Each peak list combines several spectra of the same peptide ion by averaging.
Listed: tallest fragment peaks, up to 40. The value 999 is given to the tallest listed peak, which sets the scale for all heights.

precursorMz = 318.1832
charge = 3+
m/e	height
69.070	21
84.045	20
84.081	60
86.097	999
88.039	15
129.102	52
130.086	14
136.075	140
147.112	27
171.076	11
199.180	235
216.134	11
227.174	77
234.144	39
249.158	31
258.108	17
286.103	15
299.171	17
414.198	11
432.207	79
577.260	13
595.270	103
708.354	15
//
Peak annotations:
147.112,y1
234.144,y2
227.174,b2
129.102,y1-H2O
130.086,y1-NH3
216.134,y2-H2O
432.207,y4-H2O
595.270,y5-H2O
708.354,y6-H2O
199.180,a2
84.081,Imm-K-NH3
86.097,Imm-L/I
88.039,Imm-D
136.075,Imm-Y
Proposed peptides:
1. LLIYDTSK	probable
PTMs: none | Molecular formula: C44H73N9O14 | Matched intensity: 92% | Bond coverage: 3 of 7 | Stretches of unproven order: I3-T6

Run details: For these spectra the fragmentation method was HCD.